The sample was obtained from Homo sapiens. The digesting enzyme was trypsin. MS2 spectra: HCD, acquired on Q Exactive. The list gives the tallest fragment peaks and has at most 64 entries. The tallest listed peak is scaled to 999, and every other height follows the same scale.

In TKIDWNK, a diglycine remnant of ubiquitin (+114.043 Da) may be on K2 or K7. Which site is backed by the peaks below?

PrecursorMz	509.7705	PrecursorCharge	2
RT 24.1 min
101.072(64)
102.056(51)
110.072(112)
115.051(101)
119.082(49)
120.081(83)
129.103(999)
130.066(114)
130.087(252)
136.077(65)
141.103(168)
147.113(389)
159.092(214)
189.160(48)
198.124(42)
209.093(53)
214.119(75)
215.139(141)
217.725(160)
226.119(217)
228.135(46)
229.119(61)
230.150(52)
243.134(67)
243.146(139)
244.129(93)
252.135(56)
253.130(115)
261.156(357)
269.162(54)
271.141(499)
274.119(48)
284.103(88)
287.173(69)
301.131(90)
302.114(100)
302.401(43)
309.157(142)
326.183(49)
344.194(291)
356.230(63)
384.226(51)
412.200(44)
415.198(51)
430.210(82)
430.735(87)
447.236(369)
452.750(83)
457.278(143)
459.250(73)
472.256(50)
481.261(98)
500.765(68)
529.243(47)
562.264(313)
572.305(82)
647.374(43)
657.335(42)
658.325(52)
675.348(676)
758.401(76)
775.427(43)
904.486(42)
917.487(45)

Modified at K2: TK(gg)IDWNK. The assignment to K2 agrees with y(1)+ at 147.113, y(3)+ at 447.236 and y(5)+ at 675.348, while the assignment to K7 does not.

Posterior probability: 0.99
Fragment ions: 129.10: y(1)-H2O+, 130.09: y(1)-NH3+, 147.11: y(1)+, 159.09: immonium W, 229.12: ID internal, 243.15: y(2)-H2O+, 244.13: y(2)-NH3+, 261.16: y(2)+, 274.12: DW-CO internal, 301.13: WN internal, 302.11: DW internal, 326.18: b(2)-H2O+, 344.19: b(2)+, 356.23: K(gg)I internal, 415.20: IDW internal, 430.21: y(3)-NH3+, 447.24: y(3)+, 457.28: b(3)+, 459.25: y(6)++, 500.77: parent-H2O++, 529.24: IDWN internal, 562.26: y(4)+, 572.31: b(4)+, 657.34: y(5)-H2O+, 658.33: y(5)-NH3+, 675.35: y(5)+, 917.49: y(6)+